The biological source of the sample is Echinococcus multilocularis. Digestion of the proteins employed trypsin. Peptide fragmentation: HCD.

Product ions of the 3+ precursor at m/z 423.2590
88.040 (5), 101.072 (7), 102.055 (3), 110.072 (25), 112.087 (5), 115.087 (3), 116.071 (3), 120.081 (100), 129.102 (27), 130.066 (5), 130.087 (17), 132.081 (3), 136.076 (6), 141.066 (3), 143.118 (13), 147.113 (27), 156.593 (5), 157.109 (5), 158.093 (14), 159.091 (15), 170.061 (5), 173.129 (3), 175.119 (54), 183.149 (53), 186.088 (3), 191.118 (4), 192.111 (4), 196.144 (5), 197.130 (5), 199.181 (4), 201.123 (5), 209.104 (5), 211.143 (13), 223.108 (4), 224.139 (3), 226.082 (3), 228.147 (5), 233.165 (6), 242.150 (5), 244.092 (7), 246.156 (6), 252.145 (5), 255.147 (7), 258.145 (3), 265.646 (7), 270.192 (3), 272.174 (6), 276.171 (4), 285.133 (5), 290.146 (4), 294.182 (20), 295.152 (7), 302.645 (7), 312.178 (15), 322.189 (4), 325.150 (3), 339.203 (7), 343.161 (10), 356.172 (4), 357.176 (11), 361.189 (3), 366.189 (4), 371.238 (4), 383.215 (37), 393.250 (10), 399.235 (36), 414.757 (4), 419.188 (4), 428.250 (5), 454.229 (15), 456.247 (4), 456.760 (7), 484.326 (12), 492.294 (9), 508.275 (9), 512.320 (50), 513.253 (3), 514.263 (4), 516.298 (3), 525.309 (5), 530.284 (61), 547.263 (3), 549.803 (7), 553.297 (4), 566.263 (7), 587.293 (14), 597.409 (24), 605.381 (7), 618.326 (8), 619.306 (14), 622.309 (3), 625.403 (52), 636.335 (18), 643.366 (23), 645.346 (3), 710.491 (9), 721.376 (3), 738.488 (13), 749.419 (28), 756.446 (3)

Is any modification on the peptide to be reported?
No, none to report.

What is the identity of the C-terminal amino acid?
Arginine, R.

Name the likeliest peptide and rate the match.
RLELLLFAHR
Estimated confidence: 99%

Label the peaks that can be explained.
y1 175.12 | y2 312.18 | y2(2+) 156.59 | y3 383.22 | y3(2+) 192.11 | y4 530.28 | y4(2+) 265.65 | y5 643.37 | y5(2+) 322.19 | y6 756.45 | b2 270.19 | b3 399.24 | b4 512.32 | b5 625.40 | b6 738.49 | y1-H2O 157.11 | y1-NH3 158.09 | y2-NH3 295.15 | y3-NH3 366.19 | y4-NH3 513.25 | b3-H2O(2+) 191.12 | a3 371.24 | a4 484.33 | a5 597.41 | a6 710.49 | AH internal 209.10 | FAH internal 356.17 | Imm-E 102.06 | Imm-H 110.07 | Imm-R-NH3 112.09 | Imm-F 120.08